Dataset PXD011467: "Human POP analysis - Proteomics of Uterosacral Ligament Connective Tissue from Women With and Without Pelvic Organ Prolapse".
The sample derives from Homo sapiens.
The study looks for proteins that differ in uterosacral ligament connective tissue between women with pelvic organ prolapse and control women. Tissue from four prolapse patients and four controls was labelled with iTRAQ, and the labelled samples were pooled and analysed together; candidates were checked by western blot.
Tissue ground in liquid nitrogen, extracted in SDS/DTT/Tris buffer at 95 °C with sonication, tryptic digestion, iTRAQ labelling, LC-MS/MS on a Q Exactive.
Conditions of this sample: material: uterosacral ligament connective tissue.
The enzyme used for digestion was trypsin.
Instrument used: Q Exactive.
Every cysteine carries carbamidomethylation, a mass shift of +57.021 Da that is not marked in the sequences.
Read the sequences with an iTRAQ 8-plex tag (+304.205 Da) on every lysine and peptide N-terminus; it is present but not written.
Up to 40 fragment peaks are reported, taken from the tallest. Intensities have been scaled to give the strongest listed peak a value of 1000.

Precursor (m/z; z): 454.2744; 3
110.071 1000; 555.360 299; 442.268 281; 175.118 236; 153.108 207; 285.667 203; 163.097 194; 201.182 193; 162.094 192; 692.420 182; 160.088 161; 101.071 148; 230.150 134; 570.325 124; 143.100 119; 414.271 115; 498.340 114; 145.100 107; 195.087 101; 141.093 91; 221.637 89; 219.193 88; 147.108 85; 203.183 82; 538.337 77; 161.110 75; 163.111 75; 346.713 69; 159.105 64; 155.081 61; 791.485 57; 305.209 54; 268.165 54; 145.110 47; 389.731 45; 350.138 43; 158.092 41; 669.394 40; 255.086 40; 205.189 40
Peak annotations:
mz,ion
175.118,y1 +R
498.340,y4 +PLL
555.360,y5 +G
692.420,y6 +H
346.713,y6 2+
791.485,y7 +V
442.268,b1 +H
221.637,b1 2+
570.325,b2 +Q
285.667,b2 2+
669.394,b3 +V
158.092,y1-NH3
538.337,y5-NH3
414.271,a1
155.081,internal GP
195.087,internal HG
268.165,internal GPL
101.071,imm. Q
110.071,imm. H
305.209,whole tag
Possible peptides:
* HQVHGPLLR - 0.99
Mods: only the fixed ones
Matched intensity: 62%
Backbone bonds with an ion: 6 of 8
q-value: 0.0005
Observed mass: 1359.801 Da
Order taken from the database: P6-L8